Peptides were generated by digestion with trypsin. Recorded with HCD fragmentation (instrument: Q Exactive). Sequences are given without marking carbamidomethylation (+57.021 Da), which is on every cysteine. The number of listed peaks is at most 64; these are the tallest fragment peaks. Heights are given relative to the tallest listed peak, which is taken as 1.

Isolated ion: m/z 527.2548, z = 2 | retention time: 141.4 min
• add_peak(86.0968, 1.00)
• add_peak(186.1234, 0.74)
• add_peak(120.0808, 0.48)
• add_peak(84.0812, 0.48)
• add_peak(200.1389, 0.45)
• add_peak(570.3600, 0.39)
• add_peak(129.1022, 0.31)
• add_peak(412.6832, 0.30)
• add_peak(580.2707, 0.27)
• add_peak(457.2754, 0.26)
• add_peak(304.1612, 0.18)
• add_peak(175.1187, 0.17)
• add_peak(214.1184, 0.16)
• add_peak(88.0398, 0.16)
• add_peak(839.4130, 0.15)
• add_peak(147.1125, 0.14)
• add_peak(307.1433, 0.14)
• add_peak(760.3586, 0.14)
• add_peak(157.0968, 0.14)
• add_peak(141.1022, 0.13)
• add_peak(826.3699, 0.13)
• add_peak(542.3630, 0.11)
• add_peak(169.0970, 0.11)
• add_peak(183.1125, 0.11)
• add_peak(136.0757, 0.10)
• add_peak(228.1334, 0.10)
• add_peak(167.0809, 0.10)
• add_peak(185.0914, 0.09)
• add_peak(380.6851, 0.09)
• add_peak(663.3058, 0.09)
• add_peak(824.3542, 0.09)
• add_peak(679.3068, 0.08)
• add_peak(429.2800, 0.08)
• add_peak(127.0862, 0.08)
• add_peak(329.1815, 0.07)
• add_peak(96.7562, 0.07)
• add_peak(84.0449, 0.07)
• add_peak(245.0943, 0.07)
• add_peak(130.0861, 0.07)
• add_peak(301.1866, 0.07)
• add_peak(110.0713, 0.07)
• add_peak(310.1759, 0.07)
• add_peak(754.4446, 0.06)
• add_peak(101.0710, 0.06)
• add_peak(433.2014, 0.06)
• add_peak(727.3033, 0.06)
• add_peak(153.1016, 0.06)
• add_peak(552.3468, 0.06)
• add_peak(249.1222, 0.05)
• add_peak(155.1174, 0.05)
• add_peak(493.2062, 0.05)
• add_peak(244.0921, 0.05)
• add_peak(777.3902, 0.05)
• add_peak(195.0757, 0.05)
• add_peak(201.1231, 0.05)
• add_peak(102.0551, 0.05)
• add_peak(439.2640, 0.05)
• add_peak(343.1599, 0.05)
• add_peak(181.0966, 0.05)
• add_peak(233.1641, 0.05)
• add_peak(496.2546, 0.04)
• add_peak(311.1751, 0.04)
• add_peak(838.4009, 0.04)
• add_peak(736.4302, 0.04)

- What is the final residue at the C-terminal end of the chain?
  It is lysine (K).

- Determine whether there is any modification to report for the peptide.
  No, nothing to report.

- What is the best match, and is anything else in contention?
  NLFSVADCK (near certain)

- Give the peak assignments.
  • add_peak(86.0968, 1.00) immonium L/I
• add_peak(186.1234, 0.74) ?
• add_peak(120.0808, 0.48) immonium F
• add_peak(84.0812, 0.48) immonium K-NH3
• add_peak(200.1389, 0.45) a2
• add_peak(570.3600, 0.39) ?
• add_peak(129.1022, 0.31) y1-H2O
• add_peak(412.6832, 0.30) ?
• add_peak(580.2707, 0.27) ?
• add_peak(457.2754, 0.26) ?
• add_peak(304.1612, 0.18) ?
• add_peak(175.1187, 0.17) ?
• add_peak(214.1184, 0.16) ?
• add_peak(88.0398, 0.16) immonium D
• add_peak(839.4130, 0.15) ?
• add_peak(147.1125, 0.14) y1
• add_peak(307.1433, 0.14) y2
• add_peak(760.3586, 0.14) ?
• add_peak(157.0968, 0.14) ?
• add_peak(141.1022, 0.13) ?
• add_peak(826.3699, 0.13) y7
• add_peak(542.3630, 0.11) ?
• add_peak(169.0970, 0.11) ?
• add_peak(183.1125, 0.11) ?
• add_peak(136.0757, 0.10) ?
• add_peak(228.1334, 0.10) b2
• add_peak(167.0809, 0.10) ?
• add_peak(185.0914, 0.09) ?
• add_peak(380.6851, 0.09) ?
• add_peak(663.3058, 0.09) ?
• add_peak(824.3542, 0.09) ?
• add_peak(679.3068, 0.08) y6
• add_peak(429.2800, 0.08) ?
• add_peak(127.0862, 0.08) ?
• add_peak(329.1815, 0.07) ?
• add_peak(96.7562, 0.07) ?
• add_peak(84.0449, 0.07) ?
• add_peak(245.0943, 0.07) ?
• add_peak(130.0861, 0.07) y1-NH3
• add_peak(301.1866, 0.07) ?
• add_peak(110.0713, 0.07) ?
• add_peak(310.1759, 0.07) ?
• add_peak(754.4446, 0.06) ?
• add_peak(101.0710, 0.06) ?
• add_peak(433.2014, 0.06) ?
• add_peak(727.3033, 0.06) ?
• add_peak(153.1016, 0.06) ?
• add_peak(552.3468, 0.06) ?
• add_peak(249.1222, 0.05) ?
• add_peak(155.1174, 0.05) ?
• add_peak(493.2062, 0.05) y4
• add_peak(244.0921, 0.05) ?
• add_peak(777.3902, 0.05) ?
• add_peak(195.0757, 0.05) ?
• add_peak(201.1231, 0.05) ?
• add_peak(102.0551, 0.05) ?
• add_peak(439.2640, 0.05) ?
• add_peak(343.1599, 0.05) ?
• add_peak(181.0966, 0.05) ?
• add_peak(233.1641, 0.05) ?
• add_peak(496.2546, 0.04) ?
• add_peak(311.1751, 0.04) ?
• add_peak(838.4009, 0.04) ?
• add_peak(736.4302, 0.04) ?
Looks chimeric with: KGTGIIPSPM[+15.9949]FEER [z=3] - y1 175.1187, b2 186.1234, y2 304.1612, y3 433.2014, b5 457.2754, b6 570.3600, y4 580.2707, y5 727.3033, b8 754.4446, y6 824.3542